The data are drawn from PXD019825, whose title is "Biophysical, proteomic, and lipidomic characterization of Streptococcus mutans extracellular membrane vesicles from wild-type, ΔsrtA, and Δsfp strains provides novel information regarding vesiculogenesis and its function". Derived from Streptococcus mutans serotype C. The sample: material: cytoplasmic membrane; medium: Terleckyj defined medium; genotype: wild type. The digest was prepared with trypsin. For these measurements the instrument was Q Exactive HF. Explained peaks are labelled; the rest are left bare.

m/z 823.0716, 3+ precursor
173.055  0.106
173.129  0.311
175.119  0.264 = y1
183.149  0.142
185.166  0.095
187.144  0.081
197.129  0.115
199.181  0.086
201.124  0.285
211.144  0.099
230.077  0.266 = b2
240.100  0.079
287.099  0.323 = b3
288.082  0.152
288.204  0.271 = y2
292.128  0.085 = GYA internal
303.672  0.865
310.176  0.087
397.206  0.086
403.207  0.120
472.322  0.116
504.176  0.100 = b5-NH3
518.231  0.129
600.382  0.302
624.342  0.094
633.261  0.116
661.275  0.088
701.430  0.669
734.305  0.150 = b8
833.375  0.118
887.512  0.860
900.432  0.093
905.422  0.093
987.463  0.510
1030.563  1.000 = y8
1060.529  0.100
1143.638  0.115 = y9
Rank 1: DNGYAVGGFNTNNLEWSQVILR
Confidence: 0.90
Lower-ranked matches: none
Mods: none; Calculated monoisotopic mass: 2466.1928 Da; Explained intensity: 30%; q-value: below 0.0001; From protein: Fructose bi-phosphate aldolase (fba, Q9Z6D7); Protein positions: 15-36; Organism: Streptococcus mutans; Precursor neutral mass: 2466.193 Da